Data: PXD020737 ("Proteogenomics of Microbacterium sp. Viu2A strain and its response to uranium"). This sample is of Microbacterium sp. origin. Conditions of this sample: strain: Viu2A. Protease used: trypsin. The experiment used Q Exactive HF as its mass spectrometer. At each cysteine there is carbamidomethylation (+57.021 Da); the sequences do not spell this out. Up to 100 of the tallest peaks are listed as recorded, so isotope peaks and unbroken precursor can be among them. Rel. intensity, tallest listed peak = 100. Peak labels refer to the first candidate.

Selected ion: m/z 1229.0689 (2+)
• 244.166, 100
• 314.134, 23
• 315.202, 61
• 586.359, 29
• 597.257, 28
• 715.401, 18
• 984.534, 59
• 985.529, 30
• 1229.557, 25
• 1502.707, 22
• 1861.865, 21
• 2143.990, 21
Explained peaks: 244.166 is y2 | 314.134 is b3 | 315.202 is y3 | 586.359 is y6 | 597.257 is b6 | 715.401 is y7 | 984.534 is y10 | 985.529 is y10 isotope | 2143.990 is y22
Candidates, best first:
- PESPADETESNTGGTPATEGTIAPK (very likely, 90%)
Modifications: none
Formula: C101H161N27O44
Monoisotopic mass: 2456.1191 Da
Precursor error: +1.7 ppm
Explained intensity: 84%
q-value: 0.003
Precursor neutral mass: 2456.123 Da
Specificity: one end was not made by the enzyme
Residues the ladder does not order: P1-S3, P4-D6, E7-T15, P16-T18, G20-I22, P24-K25